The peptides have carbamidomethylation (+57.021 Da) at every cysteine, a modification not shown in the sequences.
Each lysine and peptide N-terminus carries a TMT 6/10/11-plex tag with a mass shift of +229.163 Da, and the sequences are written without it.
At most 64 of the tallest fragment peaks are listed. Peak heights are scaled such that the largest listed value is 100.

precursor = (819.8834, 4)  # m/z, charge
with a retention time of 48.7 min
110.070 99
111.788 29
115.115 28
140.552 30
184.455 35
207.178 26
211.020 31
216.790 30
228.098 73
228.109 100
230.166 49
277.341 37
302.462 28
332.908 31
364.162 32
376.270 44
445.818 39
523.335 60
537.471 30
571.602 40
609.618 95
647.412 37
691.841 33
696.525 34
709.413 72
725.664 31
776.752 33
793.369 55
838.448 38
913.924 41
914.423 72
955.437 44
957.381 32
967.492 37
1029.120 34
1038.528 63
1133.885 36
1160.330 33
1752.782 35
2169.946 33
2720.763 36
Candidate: EIRSQLECHSDQNM(ox)HQAEEWFK - probable, 90%
Modifications: oxidation on M14 | Monoisotopic mass: 3275.5494 Da | Precursor error: -13.7 ppm | Share of listed intensity explained: 41% | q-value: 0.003 | Protein match: Neurofilament medium polypeptide (Nefm, P08553) | Location: 270-291 | Taxon: Mus musculus | Measured neutral mass: 3275.504 Da | Stretches of unproven order: E1-H9, S10-Q12, M14-Q16
Labelled peaks: {"imm(H)": 110.070, "tag ion": 230.166, "y1": 376.270, "y2": 523.335, "b12+++": 571.602, "b13+++": 609.618, "b9++": 691.841, "y3": 709.413, "y4": 838.448, "b13++": 913.924, "b13++ isotope": 914.423, "y5": 967.492, "y6": 1038.528}

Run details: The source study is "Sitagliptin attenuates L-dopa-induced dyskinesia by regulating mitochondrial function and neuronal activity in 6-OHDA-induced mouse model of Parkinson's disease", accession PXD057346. Sample source (organism): Mus musculus. The study tests whether sitagliptin, an antidiabetic drug, reduces L-dopa-induced dyskinesia in a mouse model of Parkinson's disease made by unilateral 6-OHDA lesion. Lesioned mice received L-dopa with vehicle or with sitagliptin for 11 days, and striatal proteomes were compared by TMT 11-plex labelling with high-pH fractionation. Experimental condition: run type: fraction series; material: striatum; mixed conditions: vehicle + L-dopa and sitagliptin + L-dopa; fraction: fraction 09. Peptides were produced with trypsin as the protease. Measured on Orbitrap Exploris 240 (HCD).